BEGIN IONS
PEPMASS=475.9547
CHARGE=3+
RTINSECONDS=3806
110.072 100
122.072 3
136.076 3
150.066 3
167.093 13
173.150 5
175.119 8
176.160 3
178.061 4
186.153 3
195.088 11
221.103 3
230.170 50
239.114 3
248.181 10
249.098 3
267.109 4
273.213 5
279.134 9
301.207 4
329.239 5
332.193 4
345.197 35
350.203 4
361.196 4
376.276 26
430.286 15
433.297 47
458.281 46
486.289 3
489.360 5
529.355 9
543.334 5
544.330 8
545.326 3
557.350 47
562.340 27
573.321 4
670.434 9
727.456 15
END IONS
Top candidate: [TMT6plex]-DIVIGHEGK[TMT6plex]
How sure: 99%
Alternatives: none close
Elemental formula: C58[13C]8H110N14[15N]2O18
Calculated mass: 1424.8393 Da
Share of listed intensity explained: 83%
Observed mass: 1424.842 Da
Annotation:
- H immonium, 110.072
- cleaved tag, 230.170
- y2, 433.297
- b3, 557.350
- b2, 458.281
- b1, 345.197
- y3, 562.340
- y1, 376.276
- a2, 430.286
- b5, 727.456
- int(GH-28), 167.093
- int(GH), 195.088
- b4, 670.434
- a3, 529.355
- y3-18, 544.330
- y4^2, 350.203
- int(HE), 267.109
- int(HE-18), 249.098
- int(HE-28), 239.114

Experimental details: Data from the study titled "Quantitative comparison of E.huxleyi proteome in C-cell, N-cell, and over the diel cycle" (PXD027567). Sample origin: Emiliania huxleyi. The peptides result from digestion with trypsin. Instrument: Q Exactive HF (fragmentation by HCD).